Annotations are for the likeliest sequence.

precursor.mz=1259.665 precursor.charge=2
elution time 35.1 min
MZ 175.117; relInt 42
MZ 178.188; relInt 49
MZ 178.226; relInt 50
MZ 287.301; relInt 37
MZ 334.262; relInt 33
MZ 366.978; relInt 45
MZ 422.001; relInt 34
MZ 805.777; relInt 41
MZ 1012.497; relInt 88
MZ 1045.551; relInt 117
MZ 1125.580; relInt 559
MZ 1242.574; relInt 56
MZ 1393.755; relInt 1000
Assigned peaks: 1393.76 b13, 1125.58 y10, 175.12 y1
Potential peptides:
* ASQPPLSDFPKKPPQPELGDLTR (uncertain, 55%)

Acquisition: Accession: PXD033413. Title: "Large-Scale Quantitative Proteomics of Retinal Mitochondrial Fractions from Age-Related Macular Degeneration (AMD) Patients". The sample originates from Homo sapiens. Conditions of this sample: material: retinal pigment epithelium, organelle-enriched fraction; clinical group: early AMD (Minnesota Grading System stage 2). The protease here was trypsin. The mass spectrometer used for acquisition was Orbitrap Fusion Lumos.